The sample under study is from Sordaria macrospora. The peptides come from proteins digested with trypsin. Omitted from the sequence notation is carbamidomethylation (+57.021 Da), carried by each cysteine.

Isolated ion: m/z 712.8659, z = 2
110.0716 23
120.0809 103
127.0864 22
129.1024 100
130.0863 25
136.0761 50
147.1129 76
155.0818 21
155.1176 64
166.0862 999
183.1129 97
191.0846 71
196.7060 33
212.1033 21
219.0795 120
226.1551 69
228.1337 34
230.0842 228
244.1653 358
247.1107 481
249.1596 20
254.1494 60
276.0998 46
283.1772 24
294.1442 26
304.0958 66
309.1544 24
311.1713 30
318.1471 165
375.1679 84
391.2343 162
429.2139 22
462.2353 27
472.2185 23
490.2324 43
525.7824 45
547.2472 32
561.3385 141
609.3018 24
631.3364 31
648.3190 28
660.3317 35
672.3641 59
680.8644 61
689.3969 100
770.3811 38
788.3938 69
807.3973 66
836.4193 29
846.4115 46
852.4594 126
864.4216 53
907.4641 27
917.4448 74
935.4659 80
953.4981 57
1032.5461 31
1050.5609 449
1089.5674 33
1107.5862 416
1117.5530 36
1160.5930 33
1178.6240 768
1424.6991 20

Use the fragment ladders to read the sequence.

Precursor m/z 712.8659 at 2+ works out to 1423.717 Da neutral mass.

The y ladder begins at 19.018 (water plus a proton) and is read from the C-terminus:
y1 147.1129: +128.0951 = K
y2 244.1653: +97.0524 = P
y3 391.2343: +147.0690 = F
y5 561.3385: +170.1042 = a gap that fits A + V, or G + L/I (order open)
y6 689.3969: +128.0584 = Q
y7 852.4594: +163.0625 = Y
y8 953.4981: +101.0387 = T
y9 1050.5609: +97.0628 = P
y10 1107.5862: +57.0253 = G
y11 1178.6240: +71.0378 = A
Subtracting the last y ion from MH+: 246.10 = a gap that fits M(+15.99) + V (order open)

b series | from N-terminus | start H+ (1.007):
b2 247.1107: +246.1034 = a gap that fits M(+15.99) + V (order open)
b3 318.1471: +71.0364 = A
b4 375.1679: +57.0208 = G
b5 472.2185: +97.0506 = P

Sequence with mass gaps: <246.1034>AGPTYQ<170.1042>FPK.

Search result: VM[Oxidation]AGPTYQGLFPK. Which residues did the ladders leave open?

246.1034: VM[Oxidation], 246.104 by calculation
170.1042: GL, 170.106 by calculation
Its calculated mass is 1423.717 Da, and the precursor gives 1423.717.

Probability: 99%
Ion assignments:
147.1129	y1
244.1653	y2
391.2343	y3
561.3385	y5
689.3969	y6
852.4594	y7
953.4981	y8
1050.5609	y9
525.7824	y9^2
1107.5862	y10
1178.6240	y11
247.1107	b2
318.1471	b3
375.1679	b4
472.2185	b5
129.1024	y1-18
130.0863	y1-17
226.1551	y2-18
672.3641	y6-17
1032.5461	y9-18
1089.5674	y10-18
1160.5930	y11-18
183.1129	b2-64
254.1494	b3-64
311.1713	b4-64
680.8644	prec-64^2
127.0864	int. GP-28
155.0818	int. GP
191.0846	int. M[Oxidation]A-28
219.0795	int. M[Oxidation]A
276.0998	int. M[Oxidation]AG
462.2353	int. YQGL
490.2324	int. PTYQ
547.2472	int. PTYQG
660.3317	int. PTYQGL
120.0809	immonium F
136.0761	immonium Y